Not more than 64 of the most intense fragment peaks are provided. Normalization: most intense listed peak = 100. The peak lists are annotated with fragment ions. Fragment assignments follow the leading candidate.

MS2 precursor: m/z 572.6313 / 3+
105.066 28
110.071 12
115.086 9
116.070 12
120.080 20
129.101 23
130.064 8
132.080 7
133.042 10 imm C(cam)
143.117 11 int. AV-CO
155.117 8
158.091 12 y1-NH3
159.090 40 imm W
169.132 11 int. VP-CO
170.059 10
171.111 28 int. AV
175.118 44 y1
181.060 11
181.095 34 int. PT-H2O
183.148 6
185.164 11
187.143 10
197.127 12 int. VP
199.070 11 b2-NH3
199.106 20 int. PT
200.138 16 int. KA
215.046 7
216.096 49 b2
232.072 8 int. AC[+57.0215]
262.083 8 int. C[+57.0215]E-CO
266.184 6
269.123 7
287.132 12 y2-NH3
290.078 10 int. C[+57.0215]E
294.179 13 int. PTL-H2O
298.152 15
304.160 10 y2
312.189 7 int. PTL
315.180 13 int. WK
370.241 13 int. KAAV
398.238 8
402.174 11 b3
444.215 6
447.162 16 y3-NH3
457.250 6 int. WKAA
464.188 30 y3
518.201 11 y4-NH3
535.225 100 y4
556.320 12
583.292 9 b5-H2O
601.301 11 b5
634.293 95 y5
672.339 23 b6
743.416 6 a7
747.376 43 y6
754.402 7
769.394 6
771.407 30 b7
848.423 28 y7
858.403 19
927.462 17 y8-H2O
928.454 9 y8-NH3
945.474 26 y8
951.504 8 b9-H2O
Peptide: SQWKAAVPTLVAC[+57.0215]ER
Certainty: 99%
PTMs: carbamidomethylation on C13
Chemical formula: C75H122N22O22S
Calculated monoisotopic mass: 1714.8825 Da
Mass error: -6.1 ppm
Share of listed intensity explained: 77%
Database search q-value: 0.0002
Source protein: Large ribosomal subunit protein bL32A (rpmF1, Q9ZBQ8)
Protein positions: 18-32
Neutral mass: 1714.872 Da
Residues whose order the peaks leave open: S1-Q2, K4-A5

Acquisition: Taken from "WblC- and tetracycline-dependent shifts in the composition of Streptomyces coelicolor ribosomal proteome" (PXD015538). The sample material stems from Streptomyces coelicolor A3(2). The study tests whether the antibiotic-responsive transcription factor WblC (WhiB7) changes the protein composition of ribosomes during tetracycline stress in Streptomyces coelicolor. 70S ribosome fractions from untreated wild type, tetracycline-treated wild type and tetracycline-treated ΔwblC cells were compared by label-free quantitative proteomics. Sample conditions: strain: A3(2); material: 70S ribosome fraction; genotype: wild type; treatment: untreated. enzyme=trypsin. Instrument used: Q Exactive. Fragmentation used: HCD.